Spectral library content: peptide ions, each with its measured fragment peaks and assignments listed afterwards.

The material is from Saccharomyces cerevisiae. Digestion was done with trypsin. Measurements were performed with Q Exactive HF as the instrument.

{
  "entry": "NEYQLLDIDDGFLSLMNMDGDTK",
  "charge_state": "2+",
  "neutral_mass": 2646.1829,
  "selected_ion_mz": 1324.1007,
  "mzs": [185.056, 197.129, 199.071, 201.123, 214.155, 216.098, 226.082, 229.119, 242.150, 244.093, 247.108, 248.160, 275.102, 288.083, 292.129, 296.197, 303.097, 312.155, 320.123, 342.203, 348.119, 355.234, 357.177, 362.134, 372.118, 389.149, 390.127, 403.161, 405.213, 407.156, 420.209, 424.183, 431.156, 435.150, 452.249, 468.207, 470.261, 475.215, 502.229, 503.214, 518.186, 530.224, 533.166, 535.216, 548.234, 603.278, 616.299, 617.255, 631.272, 648.301, 664.206, 666.275, 748.352, 763.293, 776.344, 780.319, 911.359, 1024.443, 1111.476, 1224.561, 1428.652, 1543.678, 1658.699, 1659.705],
  "intensities": [7, 7, 12, 13, 8, 34, 27, 13, 13, 100, 8, 45, 26, 9, 76, 7, 10, 13, 14, 11, 6, 7, 11, 11, 6, 15, 17, 19, 21, 94, 35, 17, 18, 10, 12, 6, 7, 12, 7, 7, 13, 6, 10, 22, 7, 9, 7, 13, 17, 27, 8, 26, 7, 13, 7, 42, 39, 17, 37, 15, 13, 8, 8, 10],
  "annotation": ["", "", "", "internal-LS", "internal-QL-CO", "a2", "b2-H2O", "internal-LD", "internal-QL", "b2", "", "y2", "", "internal-DDG", "internal-YQ", "", "", "", "internal-DGF", "internal-LLD", "", "internal-QLL", "", "", "", "b3-H2O", "b3-NH3", "", "internal-YQL", "b3", "y4", "", "", "internal-DDGF", "", "", "internal-QLLD", "", "", "", "b4-NH3", "", "", "b4", "", "", "", "", "b5-NH3", "b5", "", "y6", "", "y7-NH3", "", "y7", "y8", "y9", "y10", "y11", "y13", "y14", "y15", "y15 iso1"]
}
Confidence in the match: 99%